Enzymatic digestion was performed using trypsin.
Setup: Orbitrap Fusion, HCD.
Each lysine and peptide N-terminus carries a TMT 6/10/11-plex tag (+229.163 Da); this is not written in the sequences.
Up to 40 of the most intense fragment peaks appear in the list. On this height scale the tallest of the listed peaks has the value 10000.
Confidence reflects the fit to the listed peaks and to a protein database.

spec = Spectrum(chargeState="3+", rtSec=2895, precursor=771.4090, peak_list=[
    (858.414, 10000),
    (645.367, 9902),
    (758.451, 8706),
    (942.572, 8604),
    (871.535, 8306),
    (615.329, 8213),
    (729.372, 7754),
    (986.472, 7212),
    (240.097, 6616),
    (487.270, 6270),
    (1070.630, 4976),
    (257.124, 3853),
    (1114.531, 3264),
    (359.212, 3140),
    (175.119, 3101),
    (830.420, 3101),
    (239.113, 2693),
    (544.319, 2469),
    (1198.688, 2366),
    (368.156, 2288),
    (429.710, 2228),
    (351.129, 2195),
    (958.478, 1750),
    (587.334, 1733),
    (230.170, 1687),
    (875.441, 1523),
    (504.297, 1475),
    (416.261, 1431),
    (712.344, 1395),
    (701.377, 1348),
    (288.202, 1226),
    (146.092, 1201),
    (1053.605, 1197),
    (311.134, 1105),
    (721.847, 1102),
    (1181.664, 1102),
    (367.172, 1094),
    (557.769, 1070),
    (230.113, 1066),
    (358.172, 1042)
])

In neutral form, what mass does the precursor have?
Neutral mass: 2311.205 Da; formula: (m/z − 1.00728) × 3.

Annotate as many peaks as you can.
y1: 175.119
int. TQ: 230.113
whole tag: 230.170
int. QQ: 257.124
y2: 288.202
int. TQQ: 358.172
b1: 359.212
y3: 416.261
b2: 487.270
y4: 544.319
a3: 587.334
b3: 615.329
y5: 645.367
a4: 701.377
b4-NH3: 712.344
b4: 729.372
y6: 758.451
a5: 830.420
b5: 858.414
y7: 871.535
y8: 942.572
a6: 958.478
b6: 986.472
y9-NH3: 1053.605
y9: 1070.630
b7: 1114.531
y10-NH3: 1181.664
y10: 1198.688

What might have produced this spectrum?
EQQNEQQQQALITQQLR (prob. 99%)

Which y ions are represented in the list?
y1, y2, y3, y4, y5, y6, y7, y8, y9 and y10.